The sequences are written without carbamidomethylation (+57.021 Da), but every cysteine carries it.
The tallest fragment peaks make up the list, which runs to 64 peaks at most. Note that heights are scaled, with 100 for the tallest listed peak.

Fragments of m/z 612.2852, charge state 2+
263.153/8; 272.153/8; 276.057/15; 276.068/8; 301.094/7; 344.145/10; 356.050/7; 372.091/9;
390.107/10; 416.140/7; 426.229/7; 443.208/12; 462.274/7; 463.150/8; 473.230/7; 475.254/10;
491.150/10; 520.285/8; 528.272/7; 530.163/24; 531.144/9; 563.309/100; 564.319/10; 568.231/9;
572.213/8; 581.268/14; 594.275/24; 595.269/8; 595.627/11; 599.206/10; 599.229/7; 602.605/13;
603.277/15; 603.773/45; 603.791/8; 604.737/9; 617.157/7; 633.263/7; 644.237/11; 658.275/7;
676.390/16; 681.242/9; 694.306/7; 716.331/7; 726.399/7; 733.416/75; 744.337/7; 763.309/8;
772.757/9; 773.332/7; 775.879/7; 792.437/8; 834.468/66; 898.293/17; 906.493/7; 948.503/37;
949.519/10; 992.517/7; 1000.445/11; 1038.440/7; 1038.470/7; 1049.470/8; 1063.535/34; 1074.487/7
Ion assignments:
- y4, 462.274
- y5, 563.309
- y6, 676.390
- y7, 733.416
- y8, 834.468
- y9, 948.503
- y10, 1063.535
- b2, 276.068
- b3, 390.107
- b4, 491.150
- b10, 1049.470
- b3-H2O, 372.091
- b5-H2O, 530.163
- b5-NH3, 531.144
- b6-NH3, 644.237
- parent-H2O++, 603.277
- parent-NH3++, 603.773
Sequences that fit:
- CDNTGITTVSR: 0.99
Modified residues: only the fixed ones
Elemental formula: C47H82N16O20S
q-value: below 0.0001
Protein match: Eosinophil peroxidase (EPX, P11678)
Species: Homo sapiens
Neutral mass: 1222.556 Da
Specificity: one end was not made by the enzyme

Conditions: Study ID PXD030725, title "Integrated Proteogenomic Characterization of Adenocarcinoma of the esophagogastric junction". Species of origin: Homo sapiens. Sample conditions: material: esophagogastric junction tissue. The proteins underwent trypsin digestion. The experiment used autoflex as its mass spectrometer.